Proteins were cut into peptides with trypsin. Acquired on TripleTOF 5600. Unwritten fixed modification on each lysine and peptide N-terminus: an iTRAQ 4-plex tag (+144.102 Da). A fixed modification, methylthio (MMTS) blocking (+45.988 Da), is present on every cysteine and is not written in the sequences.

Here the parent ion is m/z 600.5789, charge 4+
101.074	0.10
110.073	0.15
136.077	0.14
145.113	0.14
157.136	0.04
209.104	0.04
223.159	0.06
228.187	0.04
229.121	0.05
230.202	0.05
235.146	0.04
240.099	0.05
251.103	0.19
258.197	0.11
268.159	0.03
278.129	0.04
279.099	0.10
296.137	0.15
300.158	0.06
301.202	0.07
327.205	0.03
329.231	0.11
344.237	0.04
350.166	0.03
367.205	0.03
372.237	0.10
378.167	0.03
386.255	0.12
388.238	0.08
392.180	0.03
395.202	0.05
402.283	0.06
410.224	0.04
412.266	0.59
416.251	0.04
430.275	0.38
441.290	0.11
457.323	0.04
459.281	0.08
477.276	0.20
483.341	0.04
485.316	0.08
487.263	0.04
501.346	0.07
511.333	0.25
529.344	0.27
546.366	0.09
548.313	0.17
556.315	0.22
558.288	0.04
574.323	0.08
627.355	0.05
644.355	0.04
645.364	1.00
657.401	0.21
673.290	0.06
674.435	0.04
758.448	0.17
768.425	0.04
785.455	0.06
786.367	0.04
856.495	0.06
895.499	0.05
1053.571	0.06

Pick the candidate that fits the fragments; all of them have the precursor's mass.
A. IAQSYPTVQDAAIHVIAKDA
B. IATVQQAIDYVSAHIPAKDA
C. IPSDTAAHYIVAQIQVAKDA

The answer is B. Count of matched b and y ions: 4 for A, 12 for B and 3 for C.

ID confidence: 99%
Peak identities: 477.276 -> y3 | 548.313 -> y4 | 645.364 -> y5 | 758.448 -> y6 | 895.499 -> y7 | 1053.571 -> y9 | 329.231 -> b2 | 430.275 -> b3 | 529.344 -> b4 | 657.401 -> b5 | 785.455 -> b6 | 856.495 -> b7 | 627.355 -> y5-18 | 412.266 -> b3-18 | 511.333 -> b4-18 | 768.425 -> b6-17 | 402.283 -> a3 | 501.346 -> a4 | 209.104 -> internal-AH | 344.237 -> internal-AK | 350.166 -> internal-YVS | 392.180 -> internal-IDY | 395.202 -> internal-VSAH | 441.290 -> internal-PAK | 556.315 -> internal-PAKD | 136.077 -> imm(Y)